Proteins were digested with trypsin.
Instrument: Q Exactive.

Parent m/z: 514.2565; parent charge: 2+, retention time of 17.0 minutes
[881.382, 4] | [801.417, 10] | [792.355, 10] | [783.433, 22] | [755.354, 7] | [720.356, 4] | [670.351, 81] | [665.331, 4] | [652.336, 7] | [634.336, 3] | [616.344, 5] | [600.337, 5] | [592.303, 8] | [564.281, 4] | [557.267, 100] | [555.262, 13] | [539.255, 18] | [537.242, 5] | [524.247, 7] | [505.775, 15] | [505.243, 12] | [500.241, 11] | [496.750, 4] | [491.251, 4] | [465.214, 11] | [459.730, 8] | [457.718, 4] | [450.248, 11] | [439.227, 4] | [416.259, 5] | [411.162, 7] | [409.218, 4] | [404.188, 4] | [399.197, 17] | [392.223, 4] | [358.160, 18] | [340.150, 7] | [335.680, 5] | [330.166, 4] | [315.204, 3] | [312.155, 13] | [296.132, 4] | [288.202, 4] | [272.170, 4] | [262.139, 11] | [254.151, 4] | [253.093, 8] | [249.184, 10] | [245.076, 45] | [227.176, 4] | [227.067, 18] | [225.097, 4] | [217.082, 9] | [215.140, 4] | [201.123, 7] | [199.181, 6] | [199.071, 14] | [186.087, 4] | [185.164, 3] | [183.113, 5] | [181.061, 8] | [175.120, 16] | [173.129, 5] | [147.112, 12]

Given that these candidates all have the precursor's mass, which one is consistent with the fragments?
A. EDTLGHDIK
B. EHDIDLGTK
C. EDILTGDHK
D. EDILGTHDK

D: EDILGTHDK.

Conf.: 0.99
Ion assignments: y5 557.267, y6 670.351, b2 245.076, y7 783.433, y5-H2O 539.255, b3 358.160, b2-H2O 227.067, y3 399.197, y1 147.112, y4 500.241, y2 262.139, a2 217.082, int HD 253.093, int GTHD 411.162, y6-H2O 652.336, b3-H2O 340.150, int IL-CO 199.181, y6²⁺ 335.680, a3 330.166, int GTH 296.132, y7²⁺ 392.223, int IL 227.176, int HD-CO 225.097, int LGTH 409.218